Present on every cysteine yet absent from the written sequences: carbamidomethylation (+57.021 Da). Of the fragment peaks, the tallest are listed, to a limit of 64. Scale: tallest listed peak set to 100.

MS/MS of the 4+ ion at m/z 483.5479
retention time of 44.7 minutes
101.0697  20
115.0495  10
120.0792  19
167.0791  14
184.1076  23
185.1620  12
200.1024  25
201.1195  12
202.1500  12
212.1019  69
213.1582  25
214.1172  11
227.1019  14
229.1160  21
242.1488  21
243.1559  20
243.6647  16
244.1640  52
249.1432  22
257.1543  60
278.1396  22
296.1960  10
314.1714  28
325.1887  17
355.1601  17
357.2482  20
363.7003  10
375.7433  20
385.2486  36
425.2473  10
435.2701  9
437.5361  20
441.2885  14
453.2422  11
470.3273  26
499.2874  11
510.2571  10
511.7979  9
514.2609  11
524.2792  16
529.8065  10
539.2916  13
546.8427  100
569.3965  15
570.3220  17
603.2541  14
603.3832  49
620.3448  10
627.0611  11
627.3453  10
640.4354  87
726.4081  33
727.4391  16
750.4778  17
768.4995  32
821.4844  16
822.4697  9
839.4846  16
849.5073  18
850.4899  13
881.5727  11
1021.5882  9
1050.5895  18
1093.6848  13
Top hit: VTIAQGGVLPNIQAVLLPK
Confidence: 0.99
Matched intensity: 61%
Bonds covered: 13 of 18
Observed mass: 1930.162 Da
Stretches of unproven order: V1-T2, I3-A4, Q5-G6, P10-N11, P18-K19
Ions assigned:
101.0697 → Imm-Q
115.0495 → internal GG
184.1076 → internal PN-CO
185.1620 → internal VL-CO
200.1024 → internal AQ
201.1195 → b2
212.1019 → internal PN
213.1582 → internal VL
214.1172 → internal GGV
242.1488 → internal IQ
244.1640 → y2
296.1960 → b3-H2O
357.2482 → y3
385.2486 → b4
441.2885 → y8++
453.2422 → internal PNIQ
470.3273 → y4
524.2792 → internal PNIQA
546.8427 → y10++
569.3965 → y5
570.3220 → b6
603.3832 → y11++
627.3453 → b7
640.4354 → y6
726.4081 → b8
768.4995 → y7
821.4844 → b9-H2O
822.4697 → b9-NH3
839.4846 → b9
881.5727 → y8
1050.5895 → b11

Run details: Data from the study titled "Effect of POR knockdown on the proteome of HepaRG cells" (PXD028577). Sampled organism(s): Homo sapiens. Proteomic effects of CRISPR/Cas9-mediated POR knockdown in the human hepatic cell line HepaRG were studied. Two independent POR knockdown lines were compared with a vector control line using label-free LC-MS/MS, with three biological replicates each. Sample conditions: strain: HepaRG; material: differentiated HepaRG cells. Digestion was done with trypsin. The measurements were made on 6550 iFunnel Q-TOF LC/MS.